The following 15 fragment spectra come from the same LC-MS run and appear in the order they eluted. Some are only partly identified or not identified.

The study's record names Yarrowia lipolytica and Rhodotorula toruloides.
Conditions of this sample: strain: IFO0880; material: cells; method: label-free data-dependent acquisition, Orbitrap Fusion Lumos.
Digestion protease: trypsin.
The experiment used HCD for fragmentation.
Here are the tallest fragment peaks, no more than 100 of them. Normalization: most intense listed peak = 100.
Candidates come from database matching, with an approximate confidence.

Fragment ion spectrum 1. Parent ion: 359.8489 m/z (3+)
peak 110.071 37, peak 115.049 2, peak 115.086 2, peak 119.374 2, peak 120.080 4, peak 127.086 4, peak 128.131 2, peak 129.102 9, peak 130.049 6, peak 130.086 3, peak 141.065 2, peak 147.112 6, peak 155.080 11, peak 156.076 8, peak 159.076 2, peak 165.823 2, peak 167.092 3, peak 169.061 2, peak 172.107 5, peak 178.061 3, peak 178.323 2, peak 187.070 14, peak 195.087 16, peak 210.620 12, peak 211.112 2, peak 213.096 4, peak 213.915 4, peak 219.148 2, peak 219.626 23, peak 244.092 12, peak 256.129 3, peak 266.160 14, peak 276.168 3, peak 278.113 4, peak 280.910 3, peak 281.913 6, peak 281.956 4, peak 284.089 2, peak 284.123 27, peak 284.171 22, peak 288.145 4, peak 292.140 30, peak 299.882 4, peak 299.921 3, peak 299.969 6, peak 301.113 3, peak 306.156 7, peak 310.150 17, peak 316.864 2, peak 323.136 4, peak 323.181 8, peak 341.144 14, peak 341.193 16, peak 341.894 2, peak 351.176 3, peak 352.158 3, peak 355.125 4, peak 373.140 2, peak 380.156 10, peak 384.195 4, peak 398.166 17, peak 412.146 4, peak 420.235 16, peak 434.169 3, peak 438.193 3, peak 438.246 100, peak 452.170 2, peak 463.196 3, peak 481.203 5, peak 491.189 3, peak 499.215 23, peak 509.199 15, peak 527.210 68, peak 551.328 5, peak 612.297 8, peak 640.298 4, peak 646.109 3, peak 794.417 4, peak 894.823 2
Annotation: y1 (147.112), y2 (284.171), y3 (341.193), y4 (438.246), y4++ (219.626), y5 (551.328), y5++ (276.168), y8 (794.417), b2 (155.080), b3 (284.123), b4 (341.144), b5 (398.166), b6 (527.210), b7 (640.298), y1-H2O (129.102), y1-NH3 (130.086), y2-H2O (266.160), y3-H2O (323.181), y4-H2O (420.235), y4-NH3++ (211.112), b4-H2O (323.136), b5-H2O (380.156), b6-H2O (509.199), a2 (127.086), a3 (256.129), a6 (499.215), a7 (612.297), GG internal (115.049), GE-CO internal (159.076), GH-CO internal (167.092), GE-H2O internal (169.061), GE internal (187.070), GH internal (195.087), GEG internal (244.092), PGH internal (292.140), GEGG internal (301.113), Imm-H (110.071)
Call: PGEGGELPGHK (0.99)
Elemental formula: C46H72N14O16
Bonds covered: 9 of 10
Residues the ladder does not order: P1-G2

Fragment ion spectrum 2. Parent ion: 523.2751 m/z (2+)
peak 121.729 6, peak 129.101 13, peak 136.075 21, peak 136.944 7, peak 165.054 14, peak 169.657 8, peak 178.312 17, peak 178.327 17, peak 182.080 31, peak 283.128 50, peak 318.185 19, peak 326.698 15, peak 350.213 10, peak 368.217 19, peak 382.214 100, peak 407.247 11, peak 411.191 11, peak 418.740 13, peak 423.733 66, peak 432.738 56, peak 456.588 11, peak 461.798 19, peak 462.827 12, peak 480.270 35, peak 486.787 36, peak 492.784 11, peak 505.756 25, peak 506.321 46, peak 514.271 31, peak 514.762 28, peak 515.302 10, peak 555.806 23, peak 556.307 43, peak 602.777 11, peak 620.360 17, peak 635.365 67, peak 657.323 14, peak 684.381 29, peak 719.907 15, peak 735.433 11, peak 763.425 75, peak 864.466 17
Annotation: y1 (182.080), y2 (283.128), y3 (411.191), b3 (407.247), b4 (506.321), b5 (635.365), b5++ (318.185), b6 (763.425), b6++ (382.214), b7 (864.466), b7++ (432.738), b7-H2O++ (423.733), precursor-H2O++ (514.271), precursor-NH3++ (514.762), Imm-Y (136.075)
Call: IRHVEQTY (0.98)
Elemental formula: C46H72N14O14
Bonds covered: 5 of 7
Residues the ladder does not order: I1-H3

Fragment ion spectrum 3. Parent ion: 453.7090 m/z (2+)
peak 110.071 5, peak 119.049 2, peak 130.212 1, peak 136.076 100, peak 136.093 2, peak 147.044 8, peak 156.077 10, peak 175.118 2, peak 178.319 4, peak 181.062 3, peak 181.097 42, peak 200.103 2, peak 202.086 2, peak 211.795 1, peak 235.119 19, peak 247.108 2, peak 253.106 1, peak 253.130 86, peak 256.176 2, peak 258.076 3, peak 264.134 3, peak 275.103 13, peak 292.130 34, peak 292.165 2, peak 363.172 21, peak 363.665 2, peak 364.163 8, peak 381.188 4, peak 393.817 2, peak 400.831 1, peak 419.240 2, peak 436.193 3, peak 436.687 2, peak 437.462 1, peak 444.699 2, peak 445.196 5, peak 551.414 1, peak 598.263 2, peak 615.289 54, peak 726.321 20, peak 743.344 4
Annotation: y1 (156.077), y2 (253.130), y3 (381.188), y5 (615.289), y6 (743.344), b2 (292.130), y2-H2O (235.119), y3-NH3 (364.163), y5-NH3 (598.263), y6-NH3 (726.321), y6-NH3++ (363.665), b2-NH3 (275.103), a2 (264.134), precursor-NH3++ (445.196), AQ internal (200.103), Imm-H (110.071), Imm-Y (136.076)
Call: YQYAQPH (0.99)
Elemental formula: C42H55N11O12
Bonds covered: 5 of 6
Residues the ladder does not order: Y3-A4

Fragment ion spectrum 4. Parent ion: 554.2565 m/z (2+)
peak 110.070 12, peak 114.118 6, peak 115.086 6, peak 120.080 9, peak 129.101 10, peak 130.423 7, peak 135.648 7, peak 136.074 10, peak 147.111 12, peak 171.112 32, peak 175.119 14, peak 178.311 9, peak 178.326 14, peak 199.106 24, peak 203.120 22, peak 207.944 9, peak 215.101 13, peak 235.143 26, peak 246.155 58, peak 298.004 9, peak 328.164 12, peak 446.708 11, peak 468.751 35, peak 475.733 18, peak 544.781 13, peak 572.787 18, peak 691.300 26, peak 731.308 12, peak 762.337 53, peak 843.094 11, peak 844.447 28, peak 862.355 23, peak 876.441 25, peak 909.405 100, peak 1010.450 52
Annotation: y1 (175.119), y2 (246.155), y6 (691.300), y7 (762.337), y8 (909.405), y9 (1010.450), b2 (199.106), b8 (862.355), b3-H2O (328.164), a2 (171.112), Imm-F (120.080)
Call: PTFANDTDAR (0.99)
Elemental formula: C46H70N14O18
Bonds covered: 6 of 9
Residues the ladder does not order: N5-D8

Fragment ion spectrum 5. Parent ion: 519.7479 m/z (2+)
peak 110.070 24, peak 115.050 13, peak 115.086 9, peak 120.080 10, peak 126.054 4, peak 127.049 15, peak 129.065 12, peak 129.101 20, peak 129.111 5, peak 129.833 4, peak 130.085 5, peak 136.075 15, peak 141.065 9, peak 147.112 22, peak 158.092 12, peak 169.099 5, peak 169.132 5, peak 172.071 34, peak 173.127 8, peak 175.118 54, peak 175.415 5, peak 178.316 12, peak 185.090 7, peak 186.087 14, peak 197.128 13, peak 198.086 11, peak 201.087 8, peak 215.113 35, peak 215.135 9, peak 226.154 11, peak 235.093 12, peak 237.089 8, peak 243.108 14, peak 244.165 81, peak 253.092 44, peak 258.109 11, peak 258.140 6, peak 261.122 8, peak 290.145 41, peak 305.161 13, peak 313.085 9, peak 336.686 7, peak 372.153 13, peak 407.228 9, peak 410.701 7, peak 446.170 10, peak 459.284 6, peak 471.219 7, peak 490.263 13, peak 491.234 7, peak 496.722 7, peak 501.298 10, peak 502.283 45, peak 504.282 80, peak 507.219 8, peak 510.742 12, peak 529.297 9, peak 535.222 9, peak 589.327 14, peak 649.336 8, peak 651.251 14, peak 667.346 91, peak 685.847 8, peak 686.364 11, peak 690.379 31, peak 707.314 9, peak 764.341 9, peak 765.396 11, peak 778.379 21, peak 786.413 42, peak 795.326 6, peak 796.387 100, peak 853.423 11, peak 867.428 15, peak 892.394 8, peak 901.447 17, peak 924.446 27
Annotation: y1 (147.112), y2 (244.165), y3 (407.228), y4 (504.282), y5 (667.346), y6 (796.387), y7 (867.428), y8 (924.446), y9++ (491.234), b2 (115.050), b3 (172.071), b4 (243.108), b5 (372.153), b6 (535.222), b8 (795.326), b9 (892.394), y1-H2O (129.101), y1-NH3 (130.085), y2-H2O (226.154), a4 (215.113), a6 (507.219), precursor-H2O++ (510.742), GA internal (129.065), GGA internal (186.087), AQ(+0.98) internal (201.087), GAQ(+0.98) internal (258.109), YP internal (261.122), Imm-Y (136.075)
Call: GGGAQ(+0.98)YPYPK (0.99)
Elemental formula: C48H67N11O15
Bonds covered: 9 of 9
Residues the ladder does not order: none

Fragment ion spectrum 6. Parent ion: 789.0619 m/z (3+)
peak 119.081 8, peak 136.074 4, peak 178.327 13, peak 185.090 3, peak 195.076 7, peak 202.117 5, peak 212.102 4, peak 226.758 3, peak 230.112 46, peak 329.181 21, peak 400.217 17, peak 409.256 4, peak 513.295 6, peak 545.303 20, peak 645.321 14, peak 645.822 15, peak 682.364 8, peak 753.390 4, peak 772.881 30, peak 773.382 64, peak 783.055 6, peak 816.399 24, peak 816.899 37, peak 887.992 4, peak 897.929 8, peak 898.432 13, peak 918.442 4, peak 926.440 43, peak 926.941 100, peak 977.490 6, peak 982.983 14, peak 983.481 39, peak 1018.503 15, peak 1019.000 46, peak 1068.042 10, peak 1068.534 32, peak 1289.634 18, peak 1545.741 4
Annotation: y5 (545.303), y6 (682.364), y7 (753.390), y9 (977.490), y12 (1289.634), y12++ (645.321), y15++ (772.881), y16++ (816.399), y17++ (897.929), y18++ (926.440), y19++ (982.983), y20++ (1018.503), y21++ (1068.042), b2 (230.112), b3 (329.181), b4 (400.217), b5 (513.295), b2-H2O (212.102), a2 (202.117), precursor-NH3+++ (783.055), SP internal (185.090), Imm-Y (136.074), y12++ isotope (645.822), y15++ isotope (773.382), y16++ isotope (816.899), y17++ isotope (898.432), y18++ isotope (926.941), y19++ isotope (983.481), y20++ isotope (1019.000)
Call: TQVALGYSPSAPSQSHAHPSSVR isolated at M+1 (0.99)
Elemental formula: C101H158N32O34
Bonds covered: 12 of 22
Residues the ladder does not order: T1-Q2, P9-A11, P12-Q14, S15-H16, P19-R23

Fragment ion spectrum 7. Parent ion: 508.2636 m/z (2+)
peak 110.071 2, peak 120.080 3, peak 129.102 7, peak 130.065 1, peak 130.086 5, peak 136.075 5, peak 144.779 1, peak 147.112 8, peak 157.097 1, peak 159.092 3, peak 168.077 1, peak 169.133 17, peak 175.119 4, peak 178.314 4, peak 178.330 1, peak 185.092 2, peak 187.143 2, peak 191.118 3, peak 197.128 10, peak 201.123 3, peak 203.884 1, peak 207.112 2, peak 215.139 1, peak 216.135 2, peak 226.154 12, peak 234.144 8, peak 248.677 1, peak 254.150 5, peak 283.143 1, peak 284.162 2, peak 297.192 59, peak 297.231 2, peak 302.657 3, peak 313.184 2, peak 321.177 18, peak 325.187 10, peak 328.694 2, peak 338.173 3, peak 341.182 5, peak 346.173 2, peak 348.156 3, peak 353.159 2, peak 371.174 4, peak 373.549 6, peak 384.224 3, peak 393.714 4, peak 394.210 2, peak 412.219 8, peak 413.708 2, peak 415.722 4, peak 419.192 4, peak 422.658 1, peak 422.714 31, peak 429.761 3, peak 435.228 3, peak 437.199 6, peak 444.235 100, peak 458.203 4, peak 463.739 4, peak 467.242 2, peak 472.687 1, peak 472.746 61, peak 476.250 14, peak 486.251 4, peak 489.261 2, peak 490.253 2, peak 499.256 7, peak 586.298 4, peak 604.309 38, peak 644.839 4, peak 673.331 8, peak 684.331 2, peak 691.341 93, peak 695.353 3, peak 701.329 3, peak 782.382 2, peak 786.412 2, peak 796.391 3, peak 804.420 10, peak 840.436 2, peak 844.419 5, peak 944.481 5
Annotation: y1 (147.112), y2 (234.144), y3 (321.177), y5 (604.309), y5++ (302.657), y6 (691.341), y6++ (346.173), y7 (804.420), y8++ (444.235), y9 (944.481), y9++ (472.746), b4 (325.187), b5 (412.219), b7 (695.353), b8 (782.382), y1-H2O (129.102), y1-NH3 (130.086), y2-H2O (216.135), y5-H2O (586.298), y6-H2O (673.331), y7-H2O (786.412), y7-H2O++ (393.714), y8-H2O++ (435.228), y9-H2O++ (463.739), b5-H2O (394.210), a4 (297.192), a5 (384.224), precursor-H2O++ (499.256), SP-CO internal (157.097), T(-18.01)I-CO internal (169.133), SP internal (185.092), T(-18.01)I internal (197.128), IS internal (201.123), GT(-18.01)I internal (254.150), T(-18.01)IS internal (284.162), GT(-18.01)IS internal (341.182), SPW-H2O internal (353.159), SPW internal (371.174), SPWS internal (458.203), Imm-W (159.092)
Call: AGT(-18.01)ISPWSSK (0.90)
Elemental formula: C46H70N12O14
Bonds covered: 8 of 9
Residues the ladder does not order: P6-W7

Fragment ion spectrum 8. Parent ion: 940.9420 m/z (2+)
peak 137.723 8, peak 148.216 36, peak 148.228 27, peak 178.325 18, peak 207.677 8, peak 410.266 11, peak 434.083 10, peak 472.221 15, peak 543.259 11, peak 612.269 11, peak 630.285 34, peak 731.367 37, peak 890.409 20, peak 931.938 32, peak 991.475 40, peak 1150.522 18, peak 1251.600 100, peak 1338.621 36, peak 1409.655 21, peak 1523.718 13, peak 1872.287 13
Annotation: y7 (731.367), y9 (991.475), y11 (1251.600), y12 (1338.621), y13 (1409.655), y14 (1523.718), b4 (472.221), b5 (543.259), b6 (630.285), b8 (890.409), b10 (1150.522), b6-H2O (612.269), precursor-H2O++ (931.938)
Call: PPYNASPYPYPPSTSSR (0.90)
Elemental formula: C86H121N21O27
Bonds covered: 6 of 16
Residues the ladder does not order: P1-Y3, P7-Y8, P9-Y10, P11-R17

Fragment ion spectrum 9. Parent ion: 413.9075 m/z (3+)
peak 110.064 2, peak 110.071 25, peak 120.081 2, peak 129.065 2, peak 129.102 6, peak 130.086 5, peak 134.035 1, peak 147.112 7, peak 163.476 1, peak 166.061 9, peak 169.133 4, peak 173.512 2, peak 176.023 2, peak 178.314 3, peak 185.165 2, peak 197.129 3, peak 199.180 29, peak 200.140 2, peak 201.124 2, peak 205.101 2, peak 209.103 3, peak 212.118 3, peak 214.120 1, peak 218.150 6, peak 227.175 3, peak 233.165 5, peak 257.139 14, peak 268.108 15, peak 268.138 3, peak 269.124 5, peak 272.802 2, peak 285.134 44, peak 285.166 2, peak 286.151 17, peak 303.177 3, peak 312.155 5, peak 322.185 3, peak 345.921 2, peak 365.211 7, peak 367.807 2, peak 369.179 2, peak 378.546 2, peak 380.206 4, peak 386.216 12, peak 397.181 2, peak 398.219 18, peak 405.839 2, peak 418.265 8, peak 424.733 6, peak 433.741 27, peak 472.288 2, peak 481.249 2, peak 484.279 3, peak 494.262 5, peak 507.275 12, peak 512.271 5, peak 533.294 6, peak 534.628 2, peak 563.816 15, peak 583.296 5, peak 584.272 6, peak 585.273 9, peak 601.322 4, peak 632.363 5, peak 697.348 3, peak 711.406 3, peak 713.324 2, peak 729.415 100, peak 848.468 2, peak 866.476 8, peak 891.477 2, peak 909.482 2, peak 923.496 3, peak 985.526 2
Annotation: y1 (147.112), y2 (218.150), y4 (418.265), y5 (533.294), y6 (632.363), y7 (729.415), y7++ (365.211), y8 (866.476), y8++ (433.741), y9++ (507.275), y10++ (563.816), b2 (227.175), b8 (923.496), y1-H2O (129.102), y1-NH3 (130.086), y2-H2O (200.140), y2-NH3 (201.124), y7-H2O (711.406), y8-H2O (848.468), y8-H2O++ (424.733), a2 (199.180), PV-CO internal (169.133), PV internal (197.129), FH-CO internal (257.139), FH internal (285.134), PVD internal (312.155), IFH internal (398.219), PVDTV internal (512.271), Imm-H (110.071), Imm-F (120.081)
Call: IIFHPVDTVAK (0.99)
Elemental formula: C59H94N14O15
Bonds covered: 10 of 10
Residues the ladder does not order: none

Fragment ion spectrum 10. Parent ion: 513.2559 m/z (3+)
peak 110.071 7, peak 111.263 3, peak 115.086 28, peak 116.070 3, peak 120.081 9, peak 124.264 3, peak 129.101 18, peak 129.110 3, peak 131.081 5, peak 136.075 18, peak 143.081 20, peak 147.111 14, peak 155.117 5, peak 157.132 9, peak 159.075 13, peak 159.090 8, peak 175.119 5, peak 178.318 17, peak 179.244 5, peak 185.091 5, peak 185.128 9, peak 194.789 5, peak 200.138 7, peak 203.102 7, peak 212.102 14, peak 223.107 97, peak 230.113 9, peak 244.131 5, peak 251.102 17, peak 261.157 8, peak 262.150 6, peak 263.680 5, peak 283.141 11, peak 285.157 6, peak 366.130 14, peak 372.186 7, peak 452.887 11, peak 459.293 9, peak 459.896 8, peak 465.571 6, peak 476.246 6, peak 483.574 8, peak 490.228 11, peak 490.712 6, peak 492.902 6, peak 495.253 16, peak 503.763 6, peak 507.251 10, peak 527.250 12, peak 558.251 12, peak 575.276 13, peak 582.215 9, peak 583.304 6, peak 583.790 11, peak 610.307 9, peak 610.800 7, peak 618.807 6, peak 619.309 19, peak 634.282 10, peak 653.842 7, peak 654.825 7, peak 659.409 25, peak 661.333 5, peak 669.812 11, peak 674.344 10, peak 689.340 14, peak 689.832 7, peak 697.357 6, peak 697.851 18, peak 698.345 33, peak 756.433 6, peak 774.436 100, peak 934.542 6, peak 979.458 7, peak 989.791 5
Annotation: y1 (147.111), y2 (261.157), y2++ (131.081), y10++ (527.250), y11++ (583.790), y12++ (619.309), y13++ (654.825), y14++ (698.345), b2 (143.081), b3 (230.113), b5 (372.186), y1-H2O (129.101), y2-NH3 (244.131), y5-NH3 (582.215), y9-NH3 (979.458), y9-NH3++ (490.228), y11-NH3++ (575.276), y12-H2O++ (610.307), y12-NH3++ (610.800), y14-H2O++ (689.340), y14-NH3++ (689.832), b3-H2O (212.102), b4-H2O (283.141), a2 (115.086), precursor-H2O+++ (507.251), LGN internal (285.157)
Call: AASAALGNLAVNAENK and an aluminium ion in place of three protons (+23.958 Da), position not fixed by the fragments (0.40)

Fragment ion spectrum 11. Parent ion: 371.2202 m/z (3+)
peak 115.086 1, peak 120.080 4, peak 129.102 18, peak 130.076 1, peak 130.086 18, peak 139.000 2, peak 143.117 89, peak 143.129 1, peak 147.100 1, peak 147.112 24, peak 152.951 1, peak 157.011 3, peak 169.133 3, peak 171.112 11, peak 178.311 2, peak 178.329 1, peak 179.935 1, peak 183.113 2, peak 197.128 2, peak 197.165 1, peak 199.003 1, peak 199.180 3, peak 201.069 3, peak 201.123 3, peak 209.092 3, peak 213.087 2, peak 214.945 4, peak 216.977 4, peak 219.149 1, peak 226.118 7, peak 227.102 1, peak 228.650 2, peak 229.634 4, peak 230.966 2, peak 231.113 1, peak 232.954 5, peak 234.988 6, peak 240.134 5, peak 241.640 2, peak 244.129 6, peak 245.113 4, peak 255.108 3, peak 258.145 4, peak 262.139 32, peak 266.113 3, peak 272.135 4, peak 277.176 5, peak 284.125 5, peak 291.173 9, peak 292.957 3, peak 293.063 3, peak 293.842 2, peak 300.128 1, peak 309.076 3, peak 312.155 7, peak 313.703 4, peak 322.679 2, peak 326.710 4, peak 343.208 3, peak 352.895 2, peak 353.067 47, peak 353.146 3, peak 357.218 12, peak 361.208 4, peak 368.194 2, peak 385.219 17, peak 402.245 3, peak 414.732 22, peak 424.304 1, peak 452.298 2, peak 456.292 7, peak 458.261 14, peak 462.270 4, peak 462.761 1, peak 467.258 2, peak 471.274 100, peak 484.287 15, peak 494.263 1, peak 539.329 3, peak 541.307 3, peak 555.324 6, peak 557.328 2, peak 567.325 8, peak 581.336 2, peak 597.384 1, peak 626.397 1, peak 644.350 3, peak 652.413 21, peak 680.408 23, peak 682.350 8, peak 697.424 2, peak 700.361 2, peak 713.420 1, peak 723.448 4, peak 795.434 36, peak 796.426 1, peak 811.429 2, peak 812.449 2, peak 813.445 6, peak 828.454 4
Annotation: y1 (147.112), y2 (262.139), y3 (361.208), y4 (458.261), y4++ (229.634), y5 (557.328), y6++ (357.218), y7 (828.454), y7++ (414.732), y8++ (471.274), b2 (171.112), b5 (555.324), y1-H2O (129.102), y1-NH3 (130.086), y2-H2O (244.129), y2-NH3 (245.113), y7-NH3 (811.429), y8-H2O++ (462.270), y8-NH3++ (462.761), a2 (143.117), VP-CO internal (169.133), VP internal (197.128), DR internal (272.135), PVD internal (312.155), LDR internal (385.219), RVPV internal (452.298), LDRV internal (484.287)
Call: GLLDRVPVDK (0.99)
Elemental formula: C49H86N14O15
Bonds covered: 8 of 9
Residues the ladder does not order: G1-L2

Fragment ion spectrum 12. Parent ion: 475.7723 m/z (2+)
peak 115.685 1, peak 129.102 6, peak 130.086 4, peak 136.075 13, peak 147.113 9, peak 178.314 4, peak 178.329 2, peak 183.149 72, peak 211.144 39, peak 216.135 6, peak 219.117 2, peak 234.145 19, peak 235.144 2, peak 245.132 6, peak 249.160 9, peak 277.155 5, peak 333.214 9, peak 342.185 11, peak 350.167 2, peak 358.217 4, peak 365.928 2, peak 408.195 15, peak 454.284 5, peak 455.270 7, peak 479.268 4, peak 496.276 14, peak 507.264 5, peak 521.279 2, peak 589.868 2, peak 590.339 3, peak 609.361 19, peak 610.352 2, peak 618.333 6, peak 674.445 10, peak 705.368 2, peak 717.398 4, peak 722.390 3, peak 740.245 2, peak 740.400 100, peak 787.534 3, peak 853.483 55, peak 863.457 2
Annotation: y1 (147.113), y2 (234.145), y3 (333.214), y4 (496.276), y5 (609.361), y6 (740.400), y7 (853.483), b2 (211.144), b3 (342.185), b4 (455.270), b5 (618.333), b6 (717.398), y1-H2O (129.102), y1-NH3 (130.086), y2-H2O (216.135), y6-H2O (722.390), a2 (183.149), a5 (590.339), LM internal (245.132), LY-CO internal (249.160), LY internal (277.155), LML internal (358.217), MLY internal (408.195), MLYV internal (507.264), LMLY internal (521.279), Imm-Y (136.075)
Call: PLMLYVSK (0.99)
Elemental formula: C45H75N9O11S
Bonds covered: 7 of 7
Residues the ladder does not order: none

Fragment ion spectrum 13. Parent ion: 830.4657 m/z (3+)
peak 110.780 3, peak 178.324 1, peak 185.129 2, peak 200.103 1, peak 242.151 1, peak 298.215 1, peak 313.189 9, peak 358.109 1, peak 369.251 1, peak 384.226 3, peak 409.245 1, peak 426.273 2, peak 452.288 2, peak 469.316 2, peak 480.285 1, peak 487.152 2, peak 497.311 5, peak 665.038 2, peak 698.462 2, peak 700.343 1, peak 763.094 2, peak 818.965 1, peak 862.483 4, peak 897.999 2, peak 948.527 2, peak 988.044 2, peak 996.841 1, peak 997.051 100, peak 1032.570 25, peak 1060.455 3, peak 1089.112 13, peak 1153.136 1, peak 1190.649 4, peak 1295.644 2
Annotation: y6 (698.462), y15++ (818.965), y16++ (862.483), y17++ (897.999), y18++ (948.527), y19++ (997.051), y20++ (1032.570), y21++ (1089.112), y22++ (1153.136), b2 (185.129), b3 (313.189), b4 (426.273), b5 (497.311), y19-H2O++ (988.044), b4-NH3 (409.245), b5-NH3 (480.285), a5 (469.316), AQ internal (200.103), QL internal (242.151), AQLA internal (384.226)
Call: LAQLAPTASATAQAQRPDLLPSLR (0.90)
Elemental formula: C108H185N33O34
Bonds covered: 9 of 23
Residues the ladder does not order: L1-A2, A10-D18, L19-R24

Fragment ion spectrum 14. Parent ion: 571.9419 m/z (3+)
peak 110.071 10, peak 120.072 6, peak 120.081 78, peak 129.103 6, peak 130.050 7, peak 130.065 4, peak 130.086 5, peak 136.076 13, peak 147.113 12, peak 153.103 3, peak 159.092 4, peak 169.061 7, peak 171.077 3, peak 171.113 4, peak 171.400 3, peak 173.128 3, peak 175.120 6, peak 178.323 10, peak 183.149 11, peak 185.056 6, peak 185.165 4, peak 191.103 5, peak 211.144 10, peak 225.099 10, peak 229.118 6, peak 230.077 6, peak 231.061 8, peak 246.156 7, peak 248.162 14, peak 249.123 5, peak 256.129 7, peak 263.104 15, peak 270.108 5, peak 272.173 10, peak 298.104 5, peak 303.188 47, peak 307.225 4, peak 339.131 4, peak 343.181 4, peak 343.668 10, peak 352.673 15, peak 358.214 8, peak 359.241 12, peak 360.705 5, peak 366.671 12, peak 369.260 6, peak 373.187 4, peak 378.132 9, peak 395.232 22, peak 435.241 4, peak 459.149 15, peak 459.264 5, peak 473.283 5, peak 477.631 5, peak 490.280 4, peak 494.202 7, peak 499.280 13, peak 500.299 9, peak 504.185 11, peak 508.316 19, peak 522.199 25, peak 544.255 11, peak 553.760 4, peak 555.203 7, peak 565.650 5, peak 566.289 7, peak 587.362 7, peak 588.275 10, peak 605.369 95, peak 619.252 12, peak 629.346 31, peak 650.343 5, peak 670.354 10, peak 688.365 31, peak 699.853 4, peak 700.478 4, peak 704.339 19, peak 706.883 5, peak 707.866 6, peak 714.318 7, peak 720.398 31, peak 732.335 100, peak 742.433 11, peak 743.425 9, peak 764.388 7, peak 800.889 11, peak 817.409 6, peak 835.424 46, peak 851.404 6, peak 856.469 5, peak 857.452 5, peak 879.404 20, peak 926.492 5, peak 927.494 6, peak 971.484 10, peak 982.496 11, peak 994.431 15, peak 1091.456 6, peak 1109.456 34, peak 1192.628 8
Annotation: y1 (147.113), y2 (248.162), y3 (395.232), y4 (508.316), y5 (605.369), y5++ (303.188), y6 (720.398), y6++ (360.705), y7 (835.424), y8 (982.496), y10 (1192.628), y12++ (699.853), y13++ (764.388), b5 (522.199), b6 (619.252), b7 (732.335), b7++ (366.671), b8 (879.404), b9 (994.431), b10 (1109.456), y1-H2O (129.103), y1-NH3 (130.086), y5-H2O (587.362), y7-H2O (817.409), b2-H2O (169.061), b3-H2O (298.104), b5-H2O (504.185), b7-H2O (714.318), b10-H2O (1091.456), a5 (494.202), a7 (704.339), a8 (851.404), PL-CO internal (183.149), PL internal (211.144), DD internal (231.061), FT internal (249.123), FD internal (263.104), PLF internal (358.214), FDD internal (378.132), PLFT internal (459.264), Imm-H (110.071), Imm-F (120.081)
Call: EGES(-18.01)HPLFDDPLFTK (0.65) / EGE(-18.01)SHPLFDDPLFTK (0.20) / E(-18.01)GESHPLFDDPLFTK (0.05)

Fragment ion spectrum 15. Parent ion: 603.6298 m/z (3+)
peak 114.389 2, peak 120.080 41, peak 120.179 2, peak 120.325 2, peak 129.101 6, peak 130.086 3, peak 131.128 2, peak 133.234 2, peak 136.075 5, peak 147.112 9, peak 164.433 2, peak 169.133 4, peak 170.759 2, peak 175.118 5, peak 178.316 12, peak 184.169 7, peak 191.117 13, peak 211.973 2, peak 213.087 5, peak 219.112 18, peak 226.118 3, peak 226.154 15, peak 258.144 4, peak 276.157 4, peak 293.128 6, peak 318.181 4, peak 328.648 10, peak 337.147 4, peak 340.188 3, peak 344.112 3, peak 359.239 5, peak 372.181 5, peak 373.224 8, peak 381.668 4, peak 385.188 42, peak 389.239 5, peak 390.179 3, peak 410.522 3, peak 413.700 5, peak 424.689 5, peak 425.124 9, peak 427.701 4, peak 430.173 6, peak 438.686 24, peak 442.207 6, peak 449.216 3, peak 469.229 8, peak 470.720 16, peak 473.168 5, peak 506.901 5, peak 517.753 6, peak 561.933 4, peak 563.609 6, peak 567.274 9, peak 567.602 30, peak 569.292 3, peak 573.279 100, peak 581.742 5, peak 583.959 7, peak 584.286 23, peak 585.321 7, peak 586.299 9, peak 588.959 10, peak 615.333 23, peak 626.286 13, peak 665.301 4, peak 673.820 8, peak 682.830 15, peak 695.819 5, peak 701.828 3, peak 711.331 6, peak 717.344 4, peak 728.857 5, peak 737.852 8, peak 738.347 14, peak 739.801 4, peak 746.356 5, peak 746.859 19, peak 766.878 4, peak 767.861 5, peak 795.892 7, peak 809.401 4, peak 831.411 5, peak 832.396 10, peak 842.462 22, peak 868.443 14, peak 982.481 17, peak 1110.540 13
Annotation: -
Call: no peptide assigned